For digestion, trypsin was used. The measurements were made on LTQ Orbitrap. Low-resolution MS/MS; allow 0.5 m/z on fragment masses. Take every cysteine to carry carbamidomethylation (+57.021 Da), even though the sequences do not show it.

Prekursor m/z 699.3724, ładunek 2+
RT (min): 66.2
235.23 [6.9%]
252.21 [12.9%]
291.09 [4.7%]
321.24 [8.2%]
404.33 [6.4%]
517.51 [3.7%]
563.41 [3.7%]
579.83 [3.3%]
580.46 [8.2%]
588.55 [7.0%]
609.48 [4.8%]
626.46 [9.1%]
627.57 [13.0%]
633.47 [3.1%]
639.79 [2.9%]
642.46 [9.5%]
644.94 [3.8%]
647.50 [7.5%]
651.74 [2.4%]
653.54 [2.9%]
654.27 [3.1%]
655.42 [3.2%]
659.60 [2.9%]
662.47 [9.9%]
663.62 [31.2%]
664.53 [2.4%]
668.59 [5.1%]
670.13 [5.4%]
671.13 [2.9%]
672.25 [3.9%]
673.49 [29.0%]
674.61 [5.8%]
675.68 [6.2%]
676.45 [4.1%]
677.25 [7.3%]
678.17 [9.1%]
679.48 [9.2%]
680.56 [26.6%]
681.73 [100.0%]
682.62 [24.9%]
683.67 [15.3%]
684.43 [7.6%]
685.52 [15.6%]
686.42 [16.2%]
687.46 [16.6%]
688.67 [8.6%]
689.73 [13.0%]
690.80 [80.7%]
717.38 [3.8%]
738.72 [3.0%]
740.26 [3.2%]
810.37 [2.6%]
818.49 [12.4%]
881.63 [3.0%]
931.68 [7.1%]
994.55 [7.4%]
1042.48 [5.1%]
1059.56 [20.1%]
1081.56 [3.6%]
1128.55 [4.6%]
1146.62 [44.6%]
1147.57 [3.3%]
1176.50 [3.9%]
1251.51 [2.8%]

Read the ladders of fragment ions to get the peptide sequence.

The 2+ precursor ion, m/z 699.3724, has neutral mass 1396.730 Da.

Reading from the C-terminal end, the y series starts at water plus a proton (19.018):
y? 404.33: +385.31 = a gap, not read here
y? 517.51: +113.18 = L/I
y? 588.55: +71.04 = A
y? 717.38: +128.83 = E
y? 818.49: +101.11 = T
y? 931.68: +113.19 = L/I
y? 1059.56: +127.88 = K/Q
y? 1146.62: +87.06 = S
Difference between MH+ and the last y ion: 251.12 = maybe H + N; order not shown

b series read N-terminus first; origin at a proton (1.007):
b2 252.21: +251.20 = maybe H + N; order not shown
b? 580.46: +328.25 = a gap, not read here
b? 681.73: +101.27 = T
b? 810.37: +128.64 = E
b? 881.63: +71.26 = A
b? 994.55: +112.92 = L/I
b? 1081.56: +87.01 = S
b? 1251.51: +169.95 = maybe A + V, or G + L/I; order not shown
Gap from the last b ion to MH+ - H2O: 128.22 = K/Q

Result: [251.20]S(K/Q)LTEALS[169.95](K/Q), incomplete where a mass is shown. Mass does not tell L from I, so L stands for either.

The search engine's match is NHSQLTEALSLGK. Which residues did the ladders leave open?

NH weighs 251.102, for the gap of 251.20.
LG weighs 170.106, for the gap of 169.95.
Calculated mass 1396.731 Da; observed 1396.730 Da.

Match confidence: 0.99
Assignments:
b6 681.73
parent-H2O(2+) 690.80
y11 1146.62
b6 iso1 682.62
y10 1059.56
b2 252.21
y8 818.49
y12(2+) 642.46
b12(2+) 626.46
b3-H2O 321.24
b5 580.46
b9 994.55
y9 931.68
y6 588.55
b2-NH3 235.23
y4 404.33
y11-H2O 1128.55
y7 717.38
b5-NH3 563.41
y5 517.51
b10 1081.56
y11 iso1 1147.57
b8 881.63
b12 1251.51
b7 810.37